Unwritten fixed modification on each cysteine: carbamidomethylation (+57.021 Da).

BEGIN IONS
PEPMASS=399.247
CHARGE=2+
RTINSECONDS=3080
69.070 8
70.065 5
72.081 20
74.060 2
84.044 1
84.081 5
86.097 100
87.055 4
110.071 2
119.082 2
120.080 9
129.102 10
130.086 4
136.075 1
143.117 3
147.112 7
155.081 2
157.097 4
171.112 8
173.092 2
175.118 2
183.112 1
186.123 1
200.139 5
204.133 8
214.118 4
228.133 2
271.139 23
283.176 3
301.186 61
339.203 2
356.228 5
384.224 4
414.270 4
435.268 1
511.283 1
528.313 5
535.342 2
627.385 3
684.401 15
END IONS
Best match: IGVNIPGK
Probability: 99%
Elemental formula: C36H64N10O10 | Theoretical neutral mass: 796.4807 Da | Bond coverage: 7 of 7 | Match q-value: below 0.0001 | Order not fixed by the main ion series: none
Peak labels: 147.112 = y1 | 204.133 = y2 | 301.186 = y3 | 414.270 = y4 | 528.313 = y5 | 627.385 = y6 | 684.401 = y7 | 171.112 = b2 | 384.224 = b4 | 129.102 = y1-18 | 130.086 = y1-17 | 186.123 = y2-18 | 283.176 = y3-18 | 511.283 = y5-17 | 143.117 = a2 | 356.228 = a4 | 155.081 = PG internal | 157.097 = GV internal | 200.139 = NI-28 internal | 214.118 = VN internal | 228.133 = NI internal | 271.139 = GVN internal | 70.065 = Imm-P | 72.081 = Imm-V | 84.081 = Imm-K-17 | 86.097 = Imm-L/I | 87.055 = Imm-N

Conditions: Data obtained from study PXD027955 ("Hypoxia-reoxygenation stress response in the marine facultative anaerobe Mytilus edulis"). The analysed material came from Mytilus edulis. Recorded for this sample: material: digestive gland mitochondria; extract: phosphoprotein enrichment; treatment: normoxic control. The digestion used trypsin. Run on Q Exactive.